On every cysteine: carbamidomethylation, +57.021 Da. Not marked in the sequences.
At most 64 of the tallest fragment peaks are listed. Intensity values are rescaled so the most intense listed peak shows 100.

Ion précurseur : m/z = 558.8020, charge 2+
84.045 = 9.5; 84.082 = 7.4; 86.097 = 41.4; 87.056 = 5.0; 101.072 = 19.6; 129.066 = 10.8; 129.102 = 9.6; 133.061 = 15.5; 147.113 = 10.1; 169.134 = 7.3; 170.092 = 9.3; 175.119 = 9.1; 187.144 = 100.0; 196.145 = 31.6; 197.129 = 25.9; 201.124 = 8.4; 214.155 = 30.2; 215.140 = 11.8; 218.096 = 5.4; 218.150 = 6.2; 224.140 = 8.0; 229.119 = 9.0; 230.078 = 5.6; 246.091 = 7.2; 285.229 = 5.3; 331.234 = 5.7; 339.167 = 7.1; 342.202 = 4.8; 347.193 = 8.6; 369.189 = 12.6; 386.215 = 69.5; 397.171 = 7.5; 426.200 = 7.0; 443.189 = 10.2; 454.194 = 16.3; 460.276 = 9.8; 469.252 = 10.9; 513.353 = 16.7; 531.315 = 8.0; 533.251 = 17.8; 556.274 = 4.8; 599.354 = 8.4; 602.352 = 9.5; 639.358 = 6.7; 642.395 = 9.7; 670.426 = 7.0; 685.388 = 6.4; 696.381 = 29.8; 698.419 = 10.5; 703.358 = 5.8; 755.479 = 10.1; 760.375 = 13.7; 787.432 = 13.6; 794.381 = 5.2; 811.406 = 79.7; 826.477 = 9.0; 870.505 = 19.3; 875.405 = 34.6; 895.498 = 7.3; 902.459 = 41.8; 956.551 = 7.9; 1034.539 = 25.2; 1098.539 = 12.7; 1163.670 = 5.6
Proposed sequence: TIDGQAALAEK
ID confidence: 98%
Modifications: none; Formula: C47H81N13O18; Mass error: +6.4 ppm; Stretches of unproven order: T1-I2, G4-Q5, A9-E10
Peak identities:
* 84.045 = imm(E-H2O)
* 84.082 = imm(K-NH3)
* 86.097 = imm(L/I)
* 101.072 = imm(Q)
* 129.102 = y1-H2O
* 147.113 = y1
* 187.144 = a2
* 197.129 = b2-H2O
* 215.140 = b2
* 347.193 = y3
* 460.276 = y4
* 531.315 = y5
* 602.352 = y6
* 787.432 = y8
* 902.459 = y9

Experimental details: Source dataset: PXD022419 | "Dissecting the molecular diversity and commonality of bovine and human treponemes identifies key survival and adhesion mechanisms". Recorded for this sample: organism: Treponema phagedenis; material: cell pellet. Proteolytic enzyme: trypsin. What were the spectra measured on? Q Exactive.